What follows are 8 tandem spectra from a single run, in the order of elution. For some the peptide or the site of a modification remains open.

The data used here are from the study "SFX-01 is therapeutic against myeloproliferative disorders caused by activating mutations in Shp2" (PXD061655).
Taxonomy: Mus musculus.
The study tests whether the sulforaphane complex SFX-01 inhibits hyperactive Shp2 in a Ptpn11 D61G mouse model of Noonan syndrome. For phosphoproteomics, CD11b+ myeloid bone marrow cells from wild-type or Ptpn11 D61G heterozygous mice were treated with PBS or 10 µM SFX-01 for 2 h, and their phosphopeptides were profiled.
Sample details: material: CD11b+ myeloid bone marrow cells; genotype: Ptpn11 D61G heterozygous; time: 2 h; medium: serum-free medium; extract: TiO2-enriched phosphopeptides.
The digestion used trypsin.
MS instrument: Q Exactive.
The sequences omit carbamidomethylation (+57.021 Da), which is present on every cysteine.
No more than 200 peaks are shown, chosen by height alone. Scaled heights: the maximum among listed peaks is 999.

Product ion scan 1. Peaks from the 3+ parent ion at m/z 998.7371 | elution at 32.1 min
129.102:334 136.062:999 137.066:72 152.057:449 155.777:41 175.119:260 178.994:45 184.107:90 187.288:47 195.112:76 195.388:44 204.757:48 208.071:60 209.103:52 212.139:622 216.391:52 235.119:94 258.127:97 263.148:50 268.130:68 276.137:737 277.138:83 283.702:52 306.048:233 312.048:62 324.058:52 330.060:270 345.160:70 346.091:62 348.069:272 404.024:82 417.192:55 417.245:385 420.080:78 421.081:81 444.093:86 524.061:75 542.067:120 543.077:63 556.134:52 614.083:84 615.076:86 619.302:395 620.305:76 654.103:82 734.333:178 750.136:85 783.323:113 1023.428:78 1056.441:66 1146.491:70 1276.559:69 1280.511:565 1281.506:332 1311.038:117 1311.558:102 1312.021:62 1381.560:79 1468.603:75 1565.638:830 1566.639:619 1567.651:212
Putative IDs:
- M[Oxidation]KS[Phospho]SSSVTTSEAHPSTPCSSDDSDLER | 20%
- M[Oxidation]KSSSS[Phospho]VTTSEAHPSTPCSSDDSDLER | 20%
- M[Oxidation]KSS[Phospho]SSVTTSEAHPSTPCSSDDSDLER | 15%
- M[Oxidation]KSSS[Phospho]SVTTSEAHPSTPCSSDDSDLER | 15%
Peak annotations (first sequence):
- 175.119: y1
- 417.245: y3
- 619.302: y5
- 734.333: y6
- 1023.428: y9
- 1280.511: y11
- 1381.560: y12
- 1468.603: y13
- 1565.638: y14
- 783.323: y14++
- 1276.559: y24++
- 276.137: b2
- 1311.038: y25-H3PO4++
- 212.139: b2-CH4SO
- 258.127: b2-H2O
- 345.160: b3-H3PO4
- 209.103: internal-AH
- 235.119: internal-HP
- 277.138: b2 isotope
- 620.305: y5 isotope
- 1281.506: y11 isotope
- 1566.639: y14 isotope
- 1567.651: y14 2nd isotope

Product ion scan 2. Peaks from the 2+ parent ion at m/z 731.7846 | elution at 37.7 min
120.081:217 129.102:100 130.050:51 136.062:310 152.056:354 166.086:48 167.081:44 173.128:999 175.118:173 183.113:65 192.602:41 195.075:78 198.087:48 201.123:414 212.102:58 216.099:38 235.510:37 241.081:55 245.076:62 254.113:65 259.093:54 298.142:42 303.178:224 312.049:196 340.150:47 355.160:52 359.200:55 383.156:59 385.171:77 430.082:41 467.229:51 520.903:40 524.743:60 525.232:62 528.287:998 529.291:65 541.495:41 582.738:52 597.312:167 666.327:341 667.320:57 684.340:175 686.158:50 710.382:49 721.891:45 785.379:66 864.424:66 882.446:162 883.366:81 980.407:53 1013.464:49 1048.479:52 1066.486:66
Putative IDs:
- SLDS[Phospho]PTSS[Phospho]PGAGAR | 95%
Mods: phosphorylation on S4 and phosphorylation on S8 | Calculated mass: 1461.5538 Da | Backbone bonds with an ion: 5 of 13 | Protein: GEM-interacting protein (Gmip, Q6PGG2) | Location: 433-446 | Order not shown by the fragments: S1-L2, D3-P5, T6-S8, P9-A11, G12-A13
Peak annotations:
- 175.118: y1
- 303.178: y3
- 528.287: y6
- 883.366: y9
- 201.123: b2
- 597.312: y7-H3PO4
- 684.340: y8-H3PO4
- 882.446: y10-H3PO4
- 582.738: y12-H3PO4++
- 183.113: b2-H2O
- 298.142: b3-H2O
- 385.171: b4-H3PO4
- 173.128: a2
- 529.291: y6 isotope

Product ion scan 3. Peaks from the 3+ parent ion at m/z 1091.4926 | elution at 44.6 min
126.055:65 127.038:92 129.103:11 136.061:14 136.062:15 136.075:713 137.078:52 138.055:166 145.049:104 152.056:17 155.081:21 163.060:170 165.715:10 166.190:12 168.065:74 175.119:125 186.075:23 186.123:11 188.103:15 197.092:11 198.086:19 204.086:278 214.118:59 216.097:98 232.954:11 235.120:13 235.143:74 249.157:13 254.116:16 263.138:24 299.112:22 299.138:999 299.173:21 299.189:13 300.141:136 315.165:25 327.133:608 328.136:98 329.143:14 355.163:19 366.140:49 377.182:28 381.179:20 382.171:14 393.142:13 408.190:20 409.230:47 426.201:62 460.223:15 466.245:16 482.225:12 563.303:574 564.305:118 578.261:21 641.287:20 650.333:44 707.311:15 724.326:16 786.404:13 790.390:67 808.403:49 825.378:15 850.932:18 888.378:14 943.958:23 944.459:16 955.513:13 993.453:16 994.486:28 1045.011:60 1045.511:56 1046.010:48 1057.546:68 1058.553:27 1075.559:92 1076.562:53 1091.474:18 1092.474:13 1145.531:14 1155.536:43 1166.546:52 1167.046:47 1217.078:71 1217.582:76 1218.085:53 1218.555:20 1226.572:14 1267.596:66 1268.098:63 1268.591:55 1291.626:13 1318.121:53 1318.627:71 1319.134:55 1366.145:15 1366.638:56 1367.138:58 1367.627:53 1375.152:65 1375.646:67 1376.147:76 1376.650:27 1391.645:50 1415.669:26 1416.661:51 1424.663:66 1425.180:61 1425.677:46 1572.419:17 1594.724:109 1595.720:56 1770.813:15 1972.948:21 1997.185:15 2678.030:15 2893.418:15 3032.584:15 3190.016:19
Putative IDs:
- YYVNTTTNETTWERPSSSPGIS[Phospho]ASPGPHR | 45%
- YYVNTTTNETTWERPSSS[Phospho]PGISASPGPHR | 30%
- YYVNTTTNETTWERPSSSPGISAS[Phospho]PGPHR | 10%
- YYVNTTTNETTWERPSS[Phospho]SPGISASPGPHR | 5%
Protein: Growth arrest-specific protein 7 (Gas7, F6QB26) | Location: 94-122
Peak annotations (first sequence):
- 175.119: y1
- 409.230: y3
- 466.245: y4
- 563.303: y5
- 650.333: y6
- 888.378: y8
- 1155.536: y11
- 578.261: y11++
- 327.133: b2
- 426.201: b3
- 641.287: b5
- 790.390: y8-H3PO4
- 1057.546: y11-H3PO4
- 786.404: y16-H3PO4++
- 850.932: y17-H3PO4++
- 943.958: y18-H3PO4++
- 994.486: y19-H3PO4++
- 1045.011: y20-H3PO4++
- 1166.546: y22-H3PO4++
- 1217.078: y23-H3PO4++
- 1267.596: y24-H3PO4++
- 1318.121: y25-H3PO4++
- 1375.152: y26-H3PO4++
- 1424.663: y27-H3PO4++
- 408.190: b3-H2O
- 724.326: b6-H2O
- 825.378: b7-H2O
- 299.138: a2
- 155.081: internal-PG
- 186.123: internal-VN-CO
- 188.103: internal-NT-CO
- 198.086: internal-NT-H2O
- 214.118: internal-VN
- 216.097: internal-NT
- 235.120: internal-PH
- 235.143: internal-YV-CO
- 263.138: internal-YV
- 315.165: internal-VNT
- 329.143: internal-SSPG
- 377.182: internal-YVN
- 136.075: immonium Y
- 137.078: immonium Y isotope
- 300.141: a2 isotope
- 328.136: b2 isotope
- 564.305: y5 isotope
- 944.459: y18-H3PO4++ isotope
- 1045.511: y20-H3PO4++ isotope
- 1046.010: y20-H3PO4++ 2nd isotope
- 1058.553: y11-H3PO4 isotope
- 1167.046: y22-H3PO4++ isotope
- 1217.582: y23-H3PO4++ isotope
- 1218.085: y23-H3PO4++ 2nd isotope
- 1268.098: y24-H3PO4++ isotope
- 1268.591: y24-H3PO4++ 2nd isotope
- 1318.627: y25-H3PO4++ isotope
- 1319.134: y25-H3PO4++ 2nd isotope
- 1375.646: y26-H3PO4++ isotope
- 1376.147: y26-H3PO4++ 2nd isotope
- 1376.650: y26-H3PO4++ 3rd isotope

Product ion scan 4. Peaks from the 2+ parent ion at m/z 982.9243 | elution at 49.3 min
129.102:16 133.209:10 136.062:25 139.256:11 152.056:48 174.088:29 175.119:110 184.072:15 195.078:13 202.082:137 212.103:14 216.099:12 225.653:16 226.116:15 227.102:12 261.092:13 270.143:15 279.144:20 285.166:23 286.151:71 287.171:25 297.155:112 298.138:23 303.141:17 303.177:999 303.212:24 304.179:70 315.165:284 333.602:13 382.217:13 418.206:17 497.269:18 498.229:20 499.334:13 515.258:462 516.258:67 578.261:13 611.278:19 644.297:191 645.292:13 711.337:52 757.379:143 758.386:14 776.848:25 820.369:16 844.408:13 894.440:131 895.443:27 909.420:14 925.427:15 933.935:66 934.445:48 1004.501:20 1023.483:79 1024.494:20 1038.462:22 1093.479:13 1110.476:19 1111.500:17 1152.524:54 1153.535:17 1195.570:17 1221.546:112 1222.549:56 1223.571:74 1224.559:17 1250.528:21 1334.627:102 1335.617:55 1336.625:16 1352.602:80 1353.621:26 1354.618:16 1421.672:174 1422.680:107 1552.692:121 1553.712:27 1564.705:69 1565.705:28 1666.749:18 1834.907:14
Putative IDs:
- NSLMSLS[Phospho]EEHLEPDQR | 99%
Mods: phosphorylation on S7 | Calculated mass: 1963.8347 Da | Backbone bonds with an ion: 11 of 15 | Protein: A-kinase anchor protein 13 (Akap13, E9Q394) | Location: 1607-1622 | Order not shown by the fragments: N1-S2, M4-S7
Peak annotations:
- 175.119: y1
- 303.177: y2
- 418.206: y3
- 515.258: y4
- 644.297: y5
- 757.379: y6
- 894.440: y7
- 1023.483: y8
- 1152.524: y9
- 202.082: b2
- 315.165: b3
- 285.166: y2-H2O
- 286.151: y2-NH3
- 498.229: y4-NH3
- 1221.546: y10-H3PO4
- 611.278: y10-H3PO4++
- 1334.627: y11-H3PO4
- 1421.672: y12-H3PO4
- 711.337: y12-H3PO4++
- 1552.692: y13-H3PO4
- 776.848: y13-H3PO4++
- 184.072: b2-H2O
- 297.155: b3-H2O
- 298.138: b3-NH3
- 1110.476: b10-H3PO4
- 1223.571: b11-H3PO4
- 1352.602: b12-H3PO4
- 1564.705: b14-H3PO4
- 174.088: a2
- 287.171: a3
- 933.935: prec-H3PO4++
- 227.102: internal-EP
- 304.179: y2 isotope
- 516.258: y4 isotope
- 758.386: y6 isotope
- 895.443: y7 isotope
- 1024.494: y8 isotope
- 1153.535: y9 isotope
- 1222.549: y10-H3PO4 isotope
- 1422.680: y12-H3PO4 isotope
- 1565.705: b14-H3PO4 isotope

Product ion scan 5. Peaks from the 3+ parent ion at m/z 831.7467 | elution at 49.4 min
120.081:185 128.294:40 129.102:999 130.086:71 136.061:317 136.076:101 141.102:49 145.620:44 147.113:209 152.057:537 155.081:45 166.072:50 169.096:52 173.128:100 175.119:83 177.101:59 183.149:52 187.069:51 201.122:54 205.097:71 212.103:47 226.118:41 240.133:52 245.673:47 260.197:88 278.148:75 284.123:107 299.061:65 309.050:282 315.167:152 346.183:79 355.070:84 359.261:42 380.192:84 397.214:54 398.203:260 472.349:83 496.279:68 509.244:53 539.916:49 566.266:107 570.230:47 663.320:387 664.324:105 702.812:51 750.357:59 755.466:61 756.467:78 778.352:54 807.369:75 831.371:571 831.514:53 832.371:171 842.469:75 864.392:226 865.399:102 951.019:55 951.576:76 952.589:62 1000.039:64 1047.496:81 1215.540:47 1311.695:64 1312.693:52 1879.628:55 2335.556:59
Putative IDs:
- GEKT[Phospho]PPDTELHQEPVPADLVLK | 85%
Mods: phosphorylation on T4 | Calculated mass: 2492.2200 Da | Backbone bonds with an ion: 9 of 21 | Protein: FYVE and coiled-coil domain-containing protein 1 (Fyco1, Q8VDC1) | Location: 369-390 | Order not shown by the fragments: G1-E2, T4-P5, P6-E13, P14-V15, P16-D18
Peak annotations:
- 147.113: y1
- 260.197: y2
- 359.261: y3
- 472.349: y4
- 755.466: y7
- 951.576: y9
- 951.019: y17++
- 187.069: b2
- 315.167: b3
- 129.102: y1-H2O
- 130.086: y1-NH3
- 398.203: b4-H3PO4

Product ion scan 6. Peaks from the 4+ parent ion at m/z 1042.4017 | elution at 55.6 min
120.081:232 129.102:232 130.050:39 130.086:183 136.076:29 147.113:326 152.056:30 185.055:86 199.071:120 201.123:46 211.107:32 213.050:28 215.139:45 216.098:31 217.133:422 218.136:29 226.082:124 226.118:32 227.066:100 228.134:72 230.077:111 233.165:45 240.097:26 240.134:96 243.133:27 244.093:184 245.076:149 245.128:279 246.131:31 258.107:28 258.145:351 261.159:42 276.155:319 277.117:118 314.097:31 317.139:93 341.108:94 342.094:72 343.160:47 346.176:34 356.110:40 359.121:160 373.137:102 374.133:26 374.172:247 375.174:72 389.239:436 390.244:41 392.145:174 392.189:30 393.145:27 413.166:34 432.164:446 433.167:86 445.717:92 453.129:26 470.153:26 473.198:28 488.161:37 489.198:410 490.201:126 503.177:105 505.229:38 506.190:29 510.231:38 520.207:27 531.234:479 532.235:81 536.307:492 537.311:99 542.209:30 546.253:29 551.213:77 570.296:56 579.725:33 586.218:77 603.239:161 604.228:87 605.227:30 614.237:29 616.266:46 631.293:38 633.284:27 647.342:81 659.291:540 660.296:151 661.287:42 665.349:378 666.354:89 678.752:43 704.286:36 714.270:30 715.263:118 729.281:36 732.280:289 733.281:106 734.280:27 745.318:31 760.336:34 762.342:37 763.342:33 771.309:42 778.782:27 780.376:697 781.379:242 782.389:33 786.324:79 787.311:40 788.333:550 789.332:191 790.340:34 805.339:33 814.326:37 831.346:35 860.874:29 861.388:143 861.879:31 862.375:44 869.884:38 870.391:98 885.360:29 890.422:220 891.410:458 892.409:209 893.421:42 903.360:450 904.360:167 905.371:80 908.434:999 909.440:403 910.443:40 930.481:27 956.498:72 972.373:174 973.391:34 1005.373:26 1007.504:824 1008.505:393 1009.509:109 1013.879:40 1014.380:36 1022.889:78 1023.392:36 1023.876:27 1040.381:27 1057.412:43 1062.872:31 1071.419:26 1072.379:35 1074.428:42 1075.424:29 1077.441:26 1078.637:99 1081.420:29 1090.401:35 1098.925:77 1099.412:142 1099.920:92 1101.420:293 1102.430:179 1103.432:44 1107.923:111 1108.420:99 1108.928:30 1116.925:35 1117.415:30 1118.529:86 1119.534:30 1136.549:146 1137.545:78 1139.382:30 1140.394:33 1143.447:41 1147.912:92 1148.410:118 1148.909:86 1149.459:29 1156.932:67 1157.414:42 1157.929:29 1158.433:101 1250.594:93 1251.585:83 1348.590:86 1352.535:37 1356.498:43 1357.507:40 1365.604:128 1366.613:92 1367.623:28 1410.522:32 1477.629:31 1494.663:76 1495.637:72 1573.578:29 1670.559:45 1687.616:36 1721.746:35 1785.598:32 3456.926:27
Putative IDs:
- RCDVQEDS[Phospho]EGS[Phospho]ETDDNKDSTPFEDNEVQDEFLEK | 55%
- RCDVQEDS[Phospho]EGSETDDNKDST[Phospho]PFEDNEVQDEFLEK | 15%
- RCDVQEDS[Phospho]EGSET[Phospho]DDNKDSTPFEDNEVQDEFLEK | 10%
- RCDVQEDS[Phospho]EGSETDDNKDS[Phospho]TPFEDNEVQDEFLEK | 10%
Protein: Tyrosine-protein kinase BAZ1B (Baz1b, Q9Z277) | Location: 699-732
Peak annotations (first sequence):
- 147.113: y1
- 276.155: y2
- 389.239: y3
- 536.307: y4
- 665.349: y5
- 780.376: y6
- 908.434: y7
- 1007.504: y8
- 1136.549: y9
- 1250.594: y10
- 1365.604: y11
- 1494.663: y12
- 869.884: y14++
- 317.139: b2
- 432.164: b3
- 531.234: b4
- 659.291: b5
- 788.333: b6
- 903.360: b7
- 129.102: y1-H2O
- 130.086: y1-NH3
- 258.145: y2-H2O
- 647.342: y5-H2O
- 890.422: y7-H2O
- 891.410: y7-NH3
- 445.717: y7-H2O++
- 1118.529: y9-H2O
- 1348.590: y11-NH3
- 1477.629: y12-NH3
- 1721.746: y14-NH3
- 771.309: b6-NH3
- 1101.420: b9-H3PO4
- 551.213: b9-H3PO4++
- 579.725: b10-H3PO4++
- 1670.559: b14-H3PO4
- 1785.598: b15-H3PO4
- 631.293: a5
- 760.336: a6
- 215.139: internal-LE-CO
- 216.098: internal-NE-CO
- 217.133: internal-PF-CO
- 226.082: internal-NE-H2O
- 227.066: internal-ED-H2O
- 228.134: internal-VQ
- 230.077: internal-DN
- 233.165: internal-FL-CO
- 240.097: internal-QE-H2O
- 243.133: internal-LE
- 244.093: internal-NE
- 245.076: internal-ED
- 245.128: internal-PF
- 258.107: internal-QE
- 261.159: internal-FL
- 277.117: internal-FE
- 341.108: internal-EDN-H2O
- 343.160: internal-DVQ
- 346.176: internal-TPF
- 359.121: internal-EDN
- 373.137: internal-QED
- 374.133: internal-FED-H2O
- 374.172: internal-PFE
- 392.145: internal-FED
- 473.198: internal-DDNK
- 488.161: internal-EDNE
- 489.198: internal-PFED
- 505.229: internal-DEFL
- 506.190: internal-FEDN
- 603.239: internal-PFEDN
- 732.280: internal-PFEDNE
- 120.081: immonium F
- 218.136: internal-PF-CO isotope
- 246.131: internal-PF isotope
- 375.174: internal-PFE isotope
- 390.244: y3 isotope
- 393.145: internal-FED isotope
- 433.167: b3 isotope
- 490.201: internal-PFED isotope
- 532.235: b4 isotope
- 537.311: y4 isotope
- 660.296: b5 isotope
- 666.354: y5 isotope
- 733.281: internal-PFEDNE isotope
- 734.280: internal-PFEDNE 2nd isotope
- 781.379: y6 isotope
- 782.389: y6 2nd isotope
- 789.332: b6 isotope
- 790.340: b6 2nd isotope
- 892.409: y7-NH3 isotope
- 904.360: b7 isotope
- 905.371: b7 2nd isotope
- 909.440: y7 isotope
- 910.443: y7 2nd isotope
- 1008.505: y8 isotope
- 1009.509: y8 2nd isotope
- 1102.430: b9-H3PO4 isotope
- 1103.432: b9-H3PO4 2nd isotope
- 1119.534: y9-H2O isotope
- 1137.545: y9 isotope
- 1366.613: y11 isotope
- 1367.623: y11 2nd isotope

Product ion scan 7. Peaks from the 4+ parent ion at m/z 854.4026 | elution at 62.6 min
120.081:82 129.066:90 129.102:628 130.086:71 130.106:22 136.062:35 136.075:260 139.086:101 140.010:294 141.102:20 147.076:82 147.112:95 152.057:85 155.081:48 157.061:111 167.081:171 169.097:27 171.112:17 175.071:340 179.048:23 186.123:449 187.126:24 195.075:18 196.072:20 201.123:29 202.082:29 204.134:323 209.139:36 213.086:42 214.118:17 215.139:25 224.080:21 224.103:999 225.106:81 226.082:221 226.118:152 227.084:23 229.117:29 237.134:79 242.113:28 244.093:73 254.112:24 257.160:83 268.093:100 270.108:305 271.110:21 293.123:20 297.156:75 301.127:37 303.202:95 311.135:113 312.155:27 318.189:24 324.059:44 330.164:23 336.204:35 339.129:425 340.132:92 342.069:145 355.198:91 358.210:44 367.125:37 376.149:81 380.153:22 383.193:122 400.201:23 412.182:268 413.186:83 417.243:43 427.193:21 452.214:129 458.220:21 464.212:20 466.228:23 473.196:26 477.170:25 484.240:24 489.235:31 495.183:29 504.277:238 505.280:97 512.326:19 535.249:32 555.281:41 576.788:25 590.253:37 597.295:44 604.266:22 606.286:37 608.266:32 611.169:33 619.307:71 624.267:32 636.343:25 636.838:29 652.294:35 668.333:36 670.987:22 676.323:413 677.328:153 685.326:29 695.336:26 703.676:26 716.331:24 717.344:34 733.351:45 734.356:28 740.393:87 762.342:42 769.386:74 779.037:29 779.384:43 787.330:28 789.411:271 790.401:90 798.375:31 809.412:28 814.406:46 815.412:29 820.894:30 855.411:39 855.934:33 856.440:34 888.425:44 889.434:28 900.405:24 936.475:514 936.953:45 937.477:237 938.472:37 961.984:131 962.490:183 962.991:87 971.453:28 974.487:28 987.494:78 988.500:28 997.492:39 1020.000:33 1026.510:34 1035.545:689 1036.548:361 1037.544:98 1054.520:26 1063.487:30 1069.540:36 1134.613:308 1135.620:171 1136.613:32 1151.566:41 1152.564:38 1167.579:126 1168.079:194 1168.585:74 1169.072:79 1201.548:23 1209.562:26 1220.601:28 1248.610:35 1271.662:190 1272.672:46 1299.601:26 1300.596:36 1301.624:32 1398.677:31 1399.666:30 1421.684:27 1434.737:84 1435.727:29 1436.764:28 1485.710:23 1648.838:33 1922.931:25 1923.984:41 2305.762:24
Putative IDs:
- SSS[Phospho]PGDLTAGKPQADPDYLYHVVFLGDSNVGK | 90%
Mods: phosphorylation on S3 | Calculated mass: 3413.5817 Da | Backbone bonds with an ion: 19 of 31 | Protein: Ras-related protein Rab-44 (Rab44, Q8CB87) | Location: 767-798 | Order not shown by the fragments: P4-D6, L7-K11, P12-Q13, A14-D15, P16-L19
Peak annotations:
- 147.112: y1
- 204.134: y2
- 303.202: y3
- 417.243: y4
- 504.277: y5
- 619.307: y6
- 676.323: y7
- 789.411: y8
- 936.475: y9
- 1035.545: y10
- 1134.613: y11
- 1271.662: y12
- 636.343: y12++
- 1434.737: y13
- 961.984: y17++
- 703.676: y19+++
- 1167.579: y21++
- 175.071: b2
- 342.069: b3
- 611.169: b6
- 129.102: y1-H2O
- 130.086: y1-NH3
- 186.123: y2-H2O
- 157.061: b2-H2O
- 244.093: b3-H3PO4
- 324.059: b3-H2O
- 147.076: a2
- 129.066: internal-AG
- 155.081: internal-PG
- 171.112: internal-LG
- 201.123: internal-DL-CO
- 202.082: internal-SN
- 209.139: internal-HV-CO
- 213.086: internal-DP
- 214.118: internal-NV
- 215.139: internal-LT
- 226.118: internal-PQ
- 229.117: internal-DL
- 237.134: internal-HV
- 257.160: internal-AGK
- 270.108: internal-PGD
- 297.156: internal-PQA
- 301.127: internal-YH
- 312.155: internal-DLT-H2O
- 330.164: internal-DLT
- 336.204: internal-HVV
- 358.210: internal-TAGK
- 376.149: internal-PDY
- 383.193: internal-PGDL
- 412.182: internal-PQAD
- 484.240: internal-PGDLT
- 489.235: internal-PDYL
- 555.281: internal-PGDLTA
- 652.294: internal-PDYLY
- 120.081: immonium F
- 136.075: immonium Y
- 130.106: y1-H2O isotope
- 187.126: y2-H2O isotope
- 271.110: internal-PGD isotope
- 413.186: internal-PQAD isotope
- 505.280: y5 isotope
- 677.328: y7 isotope
- 937.477: y9 isotope
- 962.490: y17++ isotope
- 962.991: y17++ 2nd isotope
- 1036.548: y10 isotope
- 1037.544: y10 2nd isotope
- 1135.620: y11 isotope
- 1168.079: y21++ isotope
- 1168.585: y21++ 2nd isotope
- 1272.672: y12 isotope

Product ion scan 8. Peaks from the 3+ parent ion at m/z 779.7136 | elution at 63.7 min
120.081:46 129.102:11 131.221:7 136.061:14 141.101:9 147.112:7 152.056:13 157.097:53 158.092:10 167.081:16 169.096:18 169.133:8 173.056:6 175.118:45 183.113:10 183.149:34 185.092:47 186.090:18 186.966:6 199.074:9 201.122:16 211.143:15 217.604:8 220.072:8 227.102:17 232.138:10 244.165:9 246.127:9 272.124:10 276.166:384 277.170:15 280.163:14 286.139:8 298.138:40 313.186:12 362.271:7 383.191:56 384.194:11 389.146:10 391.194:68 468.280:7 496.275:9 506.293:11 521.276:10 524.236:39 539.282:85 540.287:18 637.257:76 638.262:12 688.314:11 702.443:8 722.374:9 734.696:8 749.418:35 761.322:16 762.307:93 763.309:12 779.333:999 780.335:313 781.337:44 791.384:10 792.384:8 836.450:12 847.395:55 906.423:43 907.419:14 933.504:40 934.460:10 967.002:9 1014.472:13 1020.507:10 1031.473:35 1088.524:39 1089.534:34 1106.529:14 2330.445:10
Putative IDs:
- APEPEPGLDLSLSPSPLPES[Phospho]PK | 99%
Mods: phosphorylation on S20 | Calculated mass: 2336.1189 Da | Backbone bonds with an ion: 11 of 21 | Protein: Protein phosphatase 1 regulatory subunit 35 (Ppp1r35, Q9D8C8) | Location: 34-55 | Order not shown by the fragments: A1-P2, P4-E5, P6-L8, L10-S11, L12-S13, P14-S15, P16-L17, P18-S20
Peak annotations:
- 147.112: y1
- 244.165: y2
- 637.257: y5
- 847.395: y7
- 1031.473: y9
- 1020.507: y19++
- 169.096: b2
- 298.138: b3
- 524.236: b5
- 791.384: b8
- 906.423: b9
- 1106.529: b11
- 129.102: y1-H2O
- 313.186: y3-H3PO4
- 157.097: y3-H3PO4++
- 539.282: y5-H3PO4
- 749.418: y7-H3PO4
- 836.450: y8-H3PO4
- 933.504: y9-H3PO4
- 1088.524: b11-H2O
- 141.101: a2
- 272.124: internal-SPS
- 286.139: internal-GLD
- 383.191: internal-PGLD
- 496.275: internal-PGLDL
- 384.194: internal-PGLD isotope
- 540.287: y5-H3PO4 isotope
- 638.262: y5 isotope
- 792.384: b8 isotope
- 907.419: b9 isotope
- 1089.534: b11-H2O isotope